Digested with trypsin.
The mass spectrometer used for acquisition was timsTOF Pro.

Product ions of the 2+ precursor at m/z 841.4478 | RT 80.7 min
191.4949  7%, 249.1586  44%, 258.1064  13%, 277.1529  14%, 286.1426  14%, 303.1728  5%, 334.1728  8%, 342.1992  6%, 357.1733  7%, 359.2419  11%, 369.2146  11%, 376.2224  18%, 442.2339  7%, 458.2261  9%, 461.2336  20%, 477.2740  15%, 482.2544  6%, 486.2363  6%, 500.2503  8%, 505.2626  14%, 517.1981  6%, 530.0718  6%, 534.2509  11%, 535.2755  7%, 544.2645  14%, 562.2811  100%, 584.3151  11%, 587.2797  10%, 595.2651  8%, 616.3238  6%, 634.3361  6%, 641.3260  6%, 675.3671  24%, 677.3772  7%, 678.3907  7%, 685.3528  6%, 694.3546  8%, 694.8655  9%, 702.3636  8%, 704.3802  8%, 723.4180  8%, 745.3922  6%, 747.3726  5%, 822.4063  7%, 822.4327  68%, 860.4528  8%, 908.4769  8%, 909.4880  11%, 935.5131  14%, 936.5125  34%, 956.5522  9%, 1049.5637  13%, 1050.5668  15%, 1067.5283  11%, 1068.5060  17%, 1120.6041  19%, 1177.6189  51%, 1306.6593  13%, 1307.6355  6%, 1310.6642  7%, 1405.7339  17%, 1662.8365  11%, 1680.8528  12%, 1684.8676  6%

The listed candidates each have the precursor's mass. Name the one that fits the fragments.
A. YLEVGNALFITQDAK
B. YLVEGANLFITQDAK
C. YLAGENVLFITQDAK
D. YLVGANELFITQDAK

YLVEGANLFITQDAK, choice B.

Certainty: confident, 99%
Matched peaks:
- 249.1586: a2+
- 277.1529: b2+
- 342.1992: internal LVE
- 357.1733: internal VEGA
- 376.2224: b3+
- 458.2261: internal ITQD
- 461.2336: y4+
- 505.2626: b4+
- 544.2645: y5-H2O+
- 562.2811: b5+
- 675.3671: y6+
- 694.3546: y13-H2O++
- 694.8655: y13-NH3++
- 747.3726: b7+
- 822.4327: y7+
- 860.4528: b8+
- 935.5131: y8+
- 1049.5637: y9+
- 1050.5668: y9+ M+1
- 1120.6041: b10+
- 1177.6189: y11+
- 1306.6593: y12+
- 1405.7339: y13+
Looks chimeric with: AADLAGLC[Carbamidomethyl]GEYSLAIR, 2+, precursor 840.43. Ions: b3+ 258.1064, y3+ 359.2419, y8+ 908.4769, y9+ 1068.5060